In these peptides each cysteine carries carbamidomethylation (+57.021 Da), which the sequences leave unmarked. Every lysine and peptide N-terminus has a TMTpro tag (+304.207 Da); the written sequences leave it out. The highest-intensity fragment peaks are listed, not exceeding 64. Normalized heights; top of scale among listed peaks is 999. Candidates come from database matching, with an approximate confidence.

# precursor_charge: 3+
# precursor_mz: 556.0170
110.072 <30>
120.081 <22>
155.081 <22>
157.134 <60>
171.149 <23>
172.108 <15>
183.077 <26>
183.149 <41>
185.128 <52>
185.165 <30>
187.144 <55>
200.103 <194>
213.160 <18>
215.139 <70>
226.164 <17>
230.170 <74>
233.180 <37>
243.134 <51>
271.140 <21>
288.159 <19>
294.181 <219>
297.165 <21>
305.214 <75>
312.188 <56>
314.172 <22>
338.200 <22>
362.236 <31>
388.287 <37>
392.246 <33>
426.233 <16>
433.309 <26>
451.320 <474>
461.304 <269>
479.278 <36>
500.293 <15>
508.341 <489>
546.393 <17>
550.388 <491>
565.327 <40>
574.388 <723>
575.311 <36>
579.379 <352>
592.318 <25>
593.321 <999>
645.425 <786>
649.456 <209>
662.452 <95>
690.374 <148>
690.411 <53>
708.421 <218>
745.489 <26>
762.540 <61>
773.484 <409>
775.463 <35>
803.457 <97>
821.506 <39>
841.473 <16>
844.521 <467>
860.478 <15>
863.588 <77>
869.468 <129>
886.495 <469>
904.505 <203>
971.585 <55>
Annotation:
451.32  y1 +K
226.16  y1++
550.39  y2 +V
649.46  y3 +V
762.54  y4 +I
863.59  y5 +T
392.25  b1 +S
479.28  b2 +S
593.32  b3 +N
690.37  b4 +P
803.46  b5 +L
904.51  b6 +T
433.31  y1-H2O
575.31  b3-H2O
886.50  b6-H2O
565.33  a3
775.46  a5
426.23  internal NPLT
305.21  intact tag
Ranked matches: {"SSNPLTIVVK": "very strong, 99%"}
Theoretical neutral mass: 1665.0322 Da
Explained intensity: 39%
Cleavages seen: 9 of 9
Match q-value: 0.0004
Protein match: Platelet endothelial cell adhesion molecule (PECAM1, A0A9F2QZG0)
Protein's organism: Python bivittatus
Order not shown by the fragments: none

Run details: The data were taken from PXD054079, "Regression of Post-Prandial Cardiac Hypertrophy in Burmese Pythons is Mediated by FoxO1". Taxon: Python bivittatus. The sample: material: heart ventricle tissue; mixed: pooled feeding timepoints (TMT multiplex). Digestion enzyme: trypsin. What were the spectra measured on? Q Exactive HF-X. Note that fragments of known charge are reported as if singly charged.